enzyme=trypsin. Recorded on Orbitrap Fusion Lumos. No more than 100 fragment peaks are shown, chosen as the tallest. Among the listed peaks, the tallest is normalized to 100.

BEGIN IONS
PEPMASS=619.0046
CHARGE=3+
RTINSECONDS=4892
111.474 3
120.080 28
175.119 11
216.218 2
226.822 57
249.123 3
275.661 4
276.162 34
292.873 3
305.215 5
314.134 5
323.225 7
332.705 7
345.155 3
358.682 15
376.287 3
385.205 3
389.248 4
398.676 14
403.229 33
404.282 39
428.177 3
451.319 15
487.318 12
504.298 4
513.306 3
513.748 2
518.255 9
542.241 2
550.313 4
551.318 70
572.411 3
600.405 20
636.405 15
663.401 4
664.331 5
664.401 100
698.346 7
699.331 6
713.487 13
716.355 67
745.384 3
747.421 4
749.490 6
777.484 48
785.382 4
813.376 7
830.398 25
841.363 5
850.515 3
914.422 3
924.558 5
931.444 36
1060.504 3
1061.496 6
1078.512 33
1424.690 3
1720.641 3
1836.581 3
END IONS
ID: [TMTpro]-VM[Oxidation]LLFTNPTDVER - high, 99%
Mods: a TMTpro tag on the N-terminus and oxidation on M2; Bond coverage: 10 of 12; Observed mass: 1853.992 Da
Ions assigned:
immonium F 120.080
y1 175.119
int(FT) 249.123
intact tag 305.215
int(PTD) 314.134
y6++ 358.682
a1 376.287
y3 403.229
b1 404.282
int(NPTD) 428.177
b2-CH4SO 487.318
y4 518.255
int(PTDVE) 542.241
b2 551.318
b3-CH4SO 600.405
a3 636.405
b3 664.401
y6-H2O 698.346
y6-NH3 699.331
b4-CH4SO 713.487
y6 716.355
a4 749.490
b4 777.484
y7-NH3 813.376
y7 830.398
y8-NH3 914.422
b5 924.558
y8 931.444
y9-H2O 1060.504
y9-NH3 1061.496
y9 1078.512